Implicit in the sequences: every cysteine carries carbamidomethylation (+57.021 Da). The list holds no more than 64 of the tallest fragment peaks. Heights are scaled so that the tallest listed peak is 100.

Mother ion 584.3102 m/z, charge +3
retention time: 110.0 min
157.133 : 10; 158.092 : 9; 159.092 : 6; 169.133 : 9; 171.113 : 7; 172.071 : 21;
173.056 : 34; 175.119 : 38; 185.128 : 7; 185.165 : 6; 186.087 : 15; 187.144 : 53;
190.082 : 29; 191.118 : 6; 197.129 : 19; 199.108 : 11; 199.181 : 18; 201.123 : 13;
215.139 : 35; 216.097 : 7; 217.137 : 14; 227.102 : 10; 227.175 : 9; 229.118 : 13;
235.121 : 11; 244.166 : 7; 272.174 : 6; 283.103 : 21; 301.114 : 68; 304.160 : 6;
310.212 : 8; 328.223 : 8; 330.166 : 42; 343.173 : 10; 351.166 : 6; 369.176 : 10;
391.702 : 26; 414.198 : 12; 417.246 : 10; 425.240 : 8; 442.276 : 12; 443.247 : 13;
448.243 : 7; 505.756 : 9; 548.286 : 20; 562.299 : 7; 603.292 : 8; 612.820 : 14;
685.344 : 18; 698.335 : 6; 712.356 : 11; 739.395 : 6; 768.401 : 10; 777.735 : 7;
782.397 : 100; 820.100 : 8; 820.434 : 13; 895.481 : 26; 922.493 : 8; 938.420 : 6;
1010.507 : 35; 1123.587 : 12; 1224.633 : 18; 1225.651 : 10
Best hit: DGQIITIDLPHMIER (99%)
Modifications: none
Matched intensity: 73%
Bond coverage: 13 of 14
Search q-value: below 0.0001
Source protein: Hydroxydechloroatrazine ethylaminohydrolase, putative (SPO2957, Q5LP91)
Protein's organism: Ruegeria pomeroyi
Stretches of unproven order: D1-G2
Fragment annotation:
m/z 175.119: y1
m/z 304.160: y2
m/z 417.246: y3
m/z 548.286: y4
m/z 685.344: y5
m/z 343.173: y5++
m/z 782.397: y6
m/z 391.702: y6++
m/z 895.481: y7
m/z 448.243: y7++
m/z 1010.507: y8
m/z 505.756: y8++
m/z 1123.587: y9
m/z 562.299: y9++
m/z 1224.633: y10
m/z 612.820: y10++
m/z 173.056: b2
m/z 301.114: b3
m/z 414.198: b4
m/z 158.092: y1-NH3
m/z 283.103: b3-H2O
m/z 186.087: GQ internal
m/z 187.144: IT-CO internal
m/z 197.129: IT-H2O internal
m/z 199.181: II-CO internal
m/z 201.123: ID-CO internal
m/z 215.139: IT internal
m/z 227.175: II internal
m/z 229.118: ID internal
m/z 235.121: PH internal
m/z 310.212: IIT-H2O internal
m/z 328.223: IIT internal
m/z 330.166: TID internal
m/z 443.247: ITID internal

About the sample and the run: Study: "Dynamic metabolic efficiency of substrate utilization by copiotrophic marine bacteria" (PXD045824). Species listed for the study: Alteromonas macleodii and Ruegeria pomeroyi DSS-3. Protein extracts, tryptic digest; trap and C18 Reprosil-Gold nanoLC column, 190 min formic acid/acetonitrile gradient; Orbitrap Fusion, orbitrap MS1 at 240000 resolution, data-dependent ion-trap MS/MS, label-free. Recorded for this sample: strain: DSS-3; material: cells; medium: glucose + acetate. enzyme=trypsin. The instrument was Orbitrap Fusion.